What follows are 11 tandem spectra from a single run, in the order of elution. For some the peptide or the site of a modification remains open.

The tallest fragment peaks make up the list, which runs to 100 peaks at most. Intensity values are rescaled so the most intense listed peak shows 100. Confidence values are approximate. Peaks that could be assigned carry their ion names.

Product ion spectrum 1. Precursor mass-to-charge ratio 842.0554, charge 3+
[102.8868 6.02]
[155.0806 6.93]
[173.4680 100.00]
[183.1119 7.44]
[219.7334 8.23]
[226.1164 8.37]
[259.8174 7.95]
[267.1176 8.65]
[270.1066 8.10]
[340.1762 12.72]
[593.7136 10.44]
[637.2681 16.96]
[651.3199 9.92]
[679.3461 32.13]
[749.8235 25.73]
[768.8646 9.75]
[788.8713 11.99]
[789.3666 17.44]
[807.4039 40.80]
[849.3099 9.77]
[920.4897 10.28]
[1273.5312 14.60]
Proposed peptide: unknown
Precursor neutral mass: 2523.144 Da

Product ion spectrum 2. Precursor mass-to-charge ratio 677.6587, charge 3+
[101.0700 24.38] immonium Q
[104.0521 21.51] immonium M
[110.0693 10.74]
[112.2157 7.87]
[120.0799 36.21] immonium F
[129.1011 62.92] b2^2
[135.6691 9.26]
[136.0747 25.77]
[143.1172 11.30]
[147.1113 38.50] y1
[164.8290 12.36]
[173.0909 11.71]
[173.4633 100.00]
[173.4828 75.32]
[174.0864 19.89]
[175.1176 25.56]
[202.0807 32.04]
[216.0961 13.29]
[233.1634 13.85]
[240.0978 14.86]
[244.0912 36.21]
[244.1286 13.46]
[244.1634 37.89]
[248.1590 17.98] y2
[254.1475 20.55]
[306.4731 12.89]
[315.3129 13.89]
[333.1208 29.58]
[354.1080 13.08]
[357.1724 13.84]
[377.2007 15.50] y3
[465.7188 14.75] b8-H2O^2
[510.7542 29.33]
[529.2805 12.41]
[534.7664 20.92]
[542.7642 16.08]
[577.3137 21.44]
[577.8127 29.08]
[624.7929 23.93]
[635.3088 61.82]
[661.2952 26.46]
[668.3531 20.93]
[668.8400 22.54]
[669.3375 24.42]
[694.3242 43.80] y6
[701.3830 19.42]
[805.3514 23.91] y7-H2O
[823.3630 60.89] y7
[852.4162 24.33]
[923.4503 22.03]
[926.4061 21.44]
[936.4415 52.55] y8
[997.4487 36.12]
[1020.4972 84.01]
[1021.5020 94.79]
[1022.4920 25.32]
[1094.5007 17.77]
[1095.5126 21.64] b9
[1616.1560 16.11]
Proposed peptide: KKM(+15.99)EQEASFLESTEETK 90%
Mass error: +1.4 ppm
Precursor neutral mass: 2029.954 Da

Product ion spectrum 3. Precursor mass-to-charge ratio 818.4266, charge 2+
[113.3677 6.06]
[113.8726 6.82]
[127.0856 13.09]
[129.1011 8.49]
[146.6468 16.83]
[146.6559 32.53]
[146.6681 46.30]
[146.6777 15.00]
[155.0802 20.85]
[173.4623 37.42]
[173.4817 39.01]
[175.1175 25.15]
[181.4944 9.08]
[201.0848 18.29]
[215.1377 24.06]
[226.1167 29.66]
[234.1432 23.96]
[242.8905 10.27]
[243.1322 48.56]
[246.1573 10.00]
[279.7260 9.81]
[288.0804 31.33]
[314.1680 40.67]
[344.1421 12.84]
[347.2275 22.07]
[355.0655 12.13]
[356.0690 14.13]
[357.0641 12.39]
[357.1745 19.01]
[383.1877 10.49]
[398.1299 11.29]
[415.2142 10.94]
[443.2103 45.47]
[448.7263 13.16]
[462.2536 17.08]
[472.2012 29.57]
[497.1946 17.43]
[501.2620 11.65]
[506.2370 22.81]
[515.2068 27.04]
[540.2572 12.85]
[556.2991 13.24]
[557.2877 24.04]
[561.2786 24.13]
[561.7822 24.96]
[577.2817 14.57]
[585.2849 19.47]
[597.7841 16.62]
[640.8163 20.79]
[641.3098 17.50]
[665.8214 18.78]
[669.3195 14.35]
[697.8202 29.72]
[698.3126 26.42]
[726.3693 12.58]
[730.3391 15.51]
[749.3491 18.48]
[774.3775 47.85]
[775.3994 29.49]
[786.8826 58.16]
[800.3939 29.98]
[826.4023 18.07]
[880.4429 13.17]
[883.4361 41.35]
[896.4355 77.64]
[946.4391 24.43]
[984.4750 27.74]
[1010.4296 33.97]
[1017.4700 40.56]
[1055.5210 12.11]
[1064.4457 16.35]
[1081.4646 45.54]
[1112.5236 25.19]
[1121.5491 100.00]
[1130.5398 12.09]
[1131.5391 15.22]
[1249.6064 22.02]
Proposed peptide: not identified
Precursor neutral mass: 1634.839 Da

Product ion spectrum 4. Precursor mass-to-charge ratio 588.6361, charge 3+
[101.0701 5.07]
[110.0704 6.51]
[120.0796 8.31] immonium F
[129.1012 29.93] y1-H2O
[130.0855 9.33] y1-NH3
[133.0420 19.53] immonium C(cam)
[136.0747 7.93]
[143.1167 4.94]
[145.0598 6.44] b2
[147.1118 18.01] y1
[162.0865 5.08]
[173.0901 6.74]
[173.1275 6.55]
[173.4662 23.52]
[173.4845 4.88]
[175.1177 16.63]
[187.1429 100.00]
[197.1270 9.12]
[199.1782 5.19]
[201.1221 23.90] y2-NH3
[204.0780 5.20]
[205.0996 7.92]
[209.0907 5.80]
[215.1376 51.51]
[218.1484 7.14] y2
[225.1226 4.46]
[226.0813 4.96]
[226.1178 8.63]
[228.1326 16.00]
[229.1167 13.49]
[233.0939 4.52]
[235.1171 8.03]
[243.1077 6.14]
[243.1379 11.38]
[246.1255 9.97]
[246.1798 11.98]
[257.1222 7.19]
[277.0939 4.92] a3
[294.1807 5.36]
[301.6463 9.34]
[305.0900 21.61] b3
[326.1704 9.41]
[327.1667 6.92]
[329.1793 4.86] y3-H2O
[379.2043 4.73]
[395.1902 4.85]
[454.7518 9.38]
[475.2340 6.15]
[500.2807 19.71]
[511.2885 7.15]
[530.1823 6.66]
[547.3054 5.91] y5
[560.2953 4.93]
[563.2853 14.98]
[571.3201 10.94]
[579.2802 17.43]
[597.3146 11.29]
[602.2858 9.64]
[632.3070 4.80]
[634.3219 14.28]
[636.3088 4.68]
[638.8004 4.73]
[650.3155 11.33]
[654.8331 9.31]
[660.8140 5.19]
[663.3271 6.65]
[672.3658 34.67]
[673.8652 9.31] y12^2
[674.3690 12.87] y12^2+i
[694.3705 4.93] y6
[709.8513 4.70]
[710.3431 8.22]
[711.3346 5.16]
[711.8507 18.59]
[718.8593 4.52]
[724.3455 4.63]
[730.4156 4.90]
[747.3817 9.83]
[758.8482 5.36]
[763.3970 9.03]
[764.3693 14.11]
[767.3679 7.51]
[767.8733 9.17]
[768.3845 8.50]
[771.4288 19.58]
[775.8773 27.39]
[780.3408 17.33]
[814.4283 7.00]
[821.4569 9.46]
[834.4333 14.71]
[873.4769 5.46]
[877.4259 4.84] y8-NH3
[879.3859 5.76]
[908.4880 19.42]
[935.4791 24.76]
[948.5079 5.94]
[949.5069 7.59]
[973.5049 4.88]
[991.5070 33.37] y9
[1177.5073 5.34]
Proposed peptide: SGC(+57.02)IINKPAEFTVEAK 98%
Mass error: -3.3 ppm
Precursor neutral mass: 1762.886 Da
Probable co-eluting peptide: EITALAPSTM(+15.99)K/2 at m/z 589.31, with y3 395.19, y5 579.28, y6 650.32, y7 763.40, y8 834.43, y9 935.48

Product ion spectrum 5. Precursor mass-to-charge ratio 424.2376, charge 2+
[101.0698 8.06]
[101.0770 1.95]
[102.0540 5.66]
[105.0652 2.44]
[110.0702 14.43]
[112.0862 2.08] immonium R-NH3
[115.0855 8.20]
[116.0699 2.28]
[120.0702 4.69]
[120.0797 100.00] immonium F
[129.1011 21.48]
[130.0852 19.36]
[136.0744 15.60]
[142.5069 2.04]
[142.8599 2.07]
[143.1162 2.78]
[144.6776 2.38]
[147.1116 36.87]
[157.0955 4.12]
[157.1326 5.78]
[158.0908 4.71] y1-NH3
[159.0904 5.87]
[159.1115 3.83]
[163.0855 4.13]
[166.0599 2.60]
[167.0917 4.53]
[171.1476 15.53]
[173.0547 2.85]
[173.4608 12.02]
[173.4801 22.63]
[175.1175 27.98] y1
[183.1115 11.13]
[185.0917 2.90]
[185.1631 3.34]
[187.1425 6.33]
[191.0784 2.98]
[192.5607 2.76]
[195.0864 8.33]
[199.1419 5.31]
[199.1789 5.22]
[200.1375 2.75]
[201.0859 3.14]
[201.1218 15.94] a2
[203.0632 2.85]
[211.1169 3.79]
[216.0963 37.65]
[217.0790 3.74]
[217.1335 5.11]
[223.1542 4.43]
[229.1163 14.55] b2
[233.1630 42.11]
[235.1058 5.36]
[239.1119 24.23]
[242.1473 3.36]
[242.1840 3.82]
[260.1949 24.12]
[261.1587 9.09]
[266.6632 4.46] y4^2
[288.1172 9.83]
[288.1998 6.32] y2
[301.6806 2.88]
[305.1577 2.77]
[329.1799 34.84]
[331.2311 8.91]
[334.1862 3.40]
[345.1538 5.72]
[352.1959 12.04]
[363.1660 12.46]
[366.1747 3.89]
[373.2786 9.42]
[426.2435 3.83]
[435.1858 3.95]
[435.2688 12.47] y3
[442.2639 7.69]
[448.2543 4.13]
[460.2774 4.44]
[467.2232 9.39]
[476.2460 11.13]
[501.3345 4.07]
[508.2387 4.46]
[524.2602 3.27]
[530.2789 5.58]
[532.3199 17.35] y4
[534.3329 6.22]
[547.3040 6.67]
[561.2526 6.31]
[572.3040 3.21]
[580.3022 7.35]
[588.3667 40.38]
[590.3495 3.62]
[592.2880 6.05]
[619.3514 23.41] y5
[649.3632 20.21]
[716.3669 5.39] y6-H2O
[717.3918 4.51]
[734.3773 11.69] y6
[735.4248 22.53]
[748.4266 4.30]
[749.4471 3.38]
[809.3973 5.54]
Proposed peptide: LDSPFLR 90%
Mass error: +0.8 ppm
Precursor neutral mass: 846.461 Da

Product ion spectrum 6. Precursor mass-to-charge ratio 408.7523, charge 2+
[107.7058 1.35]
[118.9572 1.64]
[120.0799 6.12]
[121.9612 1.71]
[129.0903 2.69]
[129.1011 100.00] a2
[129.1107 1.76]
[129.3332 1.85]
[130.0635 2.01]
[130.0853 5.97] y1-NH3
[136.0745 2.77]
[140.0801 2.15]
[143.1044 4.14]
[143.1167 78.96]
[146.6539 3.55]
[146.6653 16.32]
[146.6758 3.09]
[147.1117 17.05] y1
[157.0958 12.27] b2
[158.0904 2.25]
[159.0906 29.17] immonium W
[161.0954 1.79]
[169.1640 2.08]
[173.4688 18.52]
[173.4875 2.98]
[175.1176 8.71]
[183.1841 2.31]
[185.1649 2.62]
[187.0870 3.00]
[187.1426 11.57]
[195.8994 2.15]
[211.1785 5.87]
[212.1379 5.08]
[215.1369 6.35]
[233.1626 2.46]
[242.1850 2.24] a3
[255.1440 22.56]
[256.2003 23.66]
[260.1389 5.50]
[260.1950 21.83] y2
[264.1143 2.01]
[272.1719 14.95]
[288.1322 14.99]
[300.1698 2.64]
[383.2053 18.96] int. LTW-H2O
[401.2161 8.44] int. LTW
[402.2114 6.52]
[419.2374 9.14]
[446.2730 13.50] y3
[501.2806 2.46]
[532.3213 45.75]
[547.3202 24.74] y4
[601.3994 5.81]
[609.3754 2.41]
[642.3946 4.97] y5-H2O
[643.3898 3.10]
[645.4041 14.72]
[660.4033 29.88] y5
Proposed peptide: GVLTWLK 90%
Mass error: -0.6 ppm
Precursor neutral mass: 815.490 Da

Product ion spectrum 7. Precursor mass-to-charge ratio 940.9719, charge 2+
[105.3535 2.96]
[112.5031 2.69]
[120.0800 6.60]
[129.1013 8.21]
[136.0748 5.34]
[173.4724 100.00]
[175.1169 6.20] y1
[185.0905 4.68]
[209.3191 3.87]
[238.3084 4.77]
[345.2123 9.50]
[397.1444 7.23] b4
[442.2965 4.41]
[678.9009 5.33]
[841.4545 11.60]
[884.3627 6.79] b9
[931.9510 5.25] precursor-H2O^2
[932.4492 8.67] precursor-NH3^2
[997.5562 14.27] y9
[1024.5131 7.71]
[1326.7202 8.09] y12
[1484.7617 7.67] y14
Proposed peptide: GSDHSASLEPAELAELVR 60%; else other 40%
Precursor neutral mass: 1879.929 Da

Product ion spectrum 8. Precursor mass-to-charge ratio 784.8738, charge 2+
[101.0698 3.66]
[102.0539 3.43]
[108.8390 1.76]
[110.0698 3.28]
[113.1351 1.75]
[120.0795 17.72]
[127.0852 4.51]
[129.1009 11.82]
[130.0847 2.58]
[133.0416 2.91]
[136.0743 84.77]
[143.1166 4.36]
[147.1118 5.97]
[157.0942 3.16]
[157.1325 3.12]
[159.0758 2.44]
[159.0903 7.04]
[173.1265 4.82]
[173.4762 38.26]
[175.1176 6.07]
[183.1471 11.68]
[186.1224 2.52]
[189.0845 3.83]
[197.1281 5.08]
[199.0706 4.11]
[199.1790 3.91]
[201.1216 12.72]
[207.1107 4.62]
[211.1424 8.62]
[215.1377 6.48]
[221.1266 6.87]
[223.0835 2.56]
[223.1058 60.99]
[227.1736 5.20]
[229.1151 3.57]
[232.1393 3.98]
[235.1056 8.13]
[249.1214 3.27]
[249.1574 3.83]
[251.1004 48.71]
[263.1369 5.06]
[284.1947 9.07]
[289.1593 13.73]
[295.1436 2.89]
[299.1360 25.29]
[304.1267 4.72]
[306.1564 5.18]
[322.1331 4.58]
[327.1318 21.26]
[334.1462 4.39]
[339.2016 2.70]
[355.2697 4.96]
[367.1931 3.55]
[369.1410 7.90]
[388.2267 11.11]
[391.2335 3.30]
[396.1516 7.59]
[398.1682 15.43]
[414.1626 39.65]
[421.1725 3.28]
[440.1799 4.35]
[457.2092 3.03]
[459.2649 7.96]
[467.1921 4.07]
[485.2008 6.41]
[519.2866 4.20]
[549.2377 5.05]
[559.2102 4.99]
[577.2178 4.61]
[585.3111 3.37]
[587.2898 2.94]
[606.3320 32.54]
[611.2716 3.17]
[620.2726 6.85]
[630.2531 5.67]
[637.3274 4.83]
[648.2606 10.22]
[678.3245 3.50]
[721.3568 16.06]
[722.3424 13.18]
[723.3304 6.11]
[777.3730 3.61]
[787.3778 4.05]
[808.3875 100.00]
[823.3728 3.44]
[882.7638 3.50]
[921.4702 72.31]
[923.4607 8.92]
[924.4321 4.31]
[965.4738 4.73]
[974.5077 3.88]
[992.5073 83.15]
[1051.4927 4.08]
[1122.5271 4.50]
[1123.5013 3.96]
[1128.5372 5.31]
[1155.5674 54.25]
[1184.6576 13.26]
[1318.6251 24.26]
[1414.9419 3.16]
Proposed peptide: no reliable match
Precursor neutral mass: 1567.733 Da

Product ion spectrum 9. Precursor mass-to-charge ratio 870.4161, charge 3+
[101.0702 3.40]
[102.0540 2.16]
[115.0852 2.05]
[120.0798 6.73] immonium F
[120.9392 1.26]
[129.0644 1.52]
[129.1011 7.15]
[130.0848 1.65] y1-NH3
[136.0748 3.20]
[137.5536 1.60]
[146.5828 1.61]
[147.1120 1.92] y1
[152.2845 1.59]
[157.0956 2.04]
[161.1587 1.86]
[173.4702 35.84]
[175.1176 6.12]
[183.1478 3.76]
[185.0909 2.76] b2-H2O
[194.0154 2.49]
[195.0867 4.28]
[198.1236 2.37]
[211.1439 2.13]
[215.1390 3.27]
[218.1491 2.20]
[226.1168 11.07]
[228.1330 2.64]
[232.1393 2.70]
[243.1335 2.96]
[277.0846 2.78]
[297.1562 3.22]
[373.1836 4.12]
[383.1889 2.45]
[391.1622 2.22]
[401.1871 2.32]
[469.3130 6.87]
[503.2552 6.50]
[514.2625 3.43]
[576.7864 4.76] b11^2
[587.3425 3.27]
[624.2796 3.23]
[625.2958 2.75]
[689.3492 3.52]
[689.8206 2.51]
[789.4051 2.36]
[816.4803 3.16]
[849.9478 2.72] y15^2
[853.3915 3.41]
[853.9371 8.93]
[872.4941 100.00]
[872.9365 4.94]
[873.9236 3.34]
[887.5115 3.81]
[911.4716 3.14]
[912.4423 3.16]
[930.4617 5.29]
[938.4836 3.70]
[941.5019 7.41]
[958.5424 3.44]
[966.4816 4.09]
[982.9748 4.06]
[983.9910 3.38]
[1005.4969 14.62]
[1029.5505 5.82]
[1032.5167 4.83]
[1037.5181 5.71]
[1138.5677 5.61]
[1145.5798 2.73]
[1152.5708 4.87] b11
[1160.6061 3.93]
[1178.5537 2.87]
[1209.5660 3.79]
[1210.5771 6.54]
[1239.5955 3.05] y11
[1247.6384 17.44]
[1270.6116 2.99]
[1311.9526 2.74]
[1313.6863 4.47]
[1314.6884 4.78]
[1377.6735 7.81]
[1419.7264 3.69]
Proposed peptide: TTTDSGSNFIKAFSVFGEQSQTEK 30%; else other 70%
Precursor neutral mass: 2608.226 Da

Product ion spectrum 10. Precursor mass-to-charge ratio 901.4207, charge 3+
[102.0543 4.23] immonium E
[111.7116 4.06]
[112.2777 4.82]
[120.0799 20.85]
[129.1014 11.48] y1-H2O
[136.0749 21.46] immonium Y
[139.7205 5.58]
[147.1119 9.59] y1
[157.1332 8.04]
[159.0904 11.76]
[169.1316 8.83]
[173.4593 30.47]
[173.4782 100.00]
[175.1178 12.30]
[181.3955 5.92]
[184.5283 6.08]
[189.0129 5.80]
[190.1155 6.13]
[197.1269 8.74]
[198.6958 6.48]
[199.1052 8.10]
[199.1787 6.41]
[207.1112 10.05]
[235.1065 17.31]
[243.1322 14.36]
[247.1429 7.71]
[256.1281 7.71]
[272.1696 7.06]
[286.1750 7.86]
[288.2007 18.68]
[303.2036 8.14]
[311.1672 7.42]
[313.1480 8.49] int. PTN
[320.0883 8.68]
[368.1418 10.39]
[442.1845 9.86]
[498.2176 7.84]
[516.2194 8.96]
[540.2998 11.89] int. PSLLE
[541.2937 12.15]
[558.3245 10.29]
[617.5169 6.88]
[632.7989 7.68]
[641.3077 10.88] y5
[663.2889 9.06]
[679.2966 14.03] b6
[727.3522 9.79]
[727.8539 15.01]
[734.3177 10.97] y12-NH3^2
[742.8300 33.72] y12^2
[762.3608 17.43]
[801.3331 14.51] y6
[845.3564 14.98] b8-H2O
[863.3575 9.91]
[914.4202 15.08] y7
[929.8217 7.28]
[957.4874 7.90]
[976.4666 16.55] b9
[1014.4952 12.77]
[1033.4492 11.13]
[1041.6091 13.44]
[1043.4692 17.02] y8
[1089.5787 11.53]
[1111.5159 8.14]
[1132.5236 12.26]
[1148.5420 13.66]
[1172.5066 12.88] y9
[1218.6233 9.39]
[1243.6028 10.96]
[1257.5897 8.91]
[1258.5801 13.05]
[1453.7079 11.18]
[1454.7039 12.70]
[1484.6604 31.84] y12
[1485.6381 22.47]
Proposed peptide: YSADELPSLLEPTNEEIC(+57.02)TEYTK 90%
Mass error: +3.2 ppm
Precursor neutral mass: 2701.240 Da

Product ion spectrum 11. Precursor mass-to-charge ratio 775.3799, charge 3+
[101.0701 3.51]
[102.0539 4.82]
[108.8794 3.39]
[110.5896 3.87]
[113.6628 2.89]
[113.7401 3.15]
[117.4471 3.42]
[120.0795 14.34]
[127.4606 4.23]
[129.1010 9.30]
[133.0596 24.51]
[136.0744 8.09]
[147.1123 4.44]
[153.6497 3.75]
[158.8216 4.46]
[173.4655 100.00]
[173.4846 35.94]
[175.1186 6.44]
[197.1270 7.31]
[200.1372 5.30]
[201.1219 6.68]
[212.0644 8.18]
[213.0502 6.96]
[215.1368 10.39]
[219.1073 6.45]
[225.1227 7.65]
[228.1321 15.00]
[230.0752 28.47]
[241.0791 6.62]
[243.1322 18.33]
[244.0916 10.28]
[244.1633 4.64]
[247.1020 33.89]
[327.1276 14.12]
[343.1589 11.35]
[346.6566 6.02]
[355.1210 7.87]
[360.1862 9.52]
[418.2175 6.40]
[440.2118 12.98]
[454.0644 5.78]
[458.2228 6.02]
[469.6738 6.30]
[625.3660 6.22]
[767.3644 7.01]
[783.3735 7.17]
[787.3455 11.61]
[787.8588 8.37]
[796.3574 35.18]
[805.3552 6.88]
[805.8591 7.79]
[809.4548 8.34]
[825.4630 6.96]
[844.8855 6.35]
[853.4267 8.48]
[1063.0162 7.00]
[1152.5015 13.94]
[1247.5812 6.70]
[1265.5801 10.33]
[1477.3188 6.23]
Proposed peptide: no confident match
Precursor neutral mass: 2323.118 Da

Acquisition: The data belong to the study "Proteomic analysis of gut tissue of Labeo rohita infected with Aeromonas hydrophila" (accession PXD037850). The sample was obtained from Labeo rohita. Experimental condition: material: intestine tissue; treatment: vehicle (PBS injection); time: 48 hours post infection. The sample was digested using trypsin. Mass spectrometer: Orbitrap Fusion. Fragmentation method: HCD.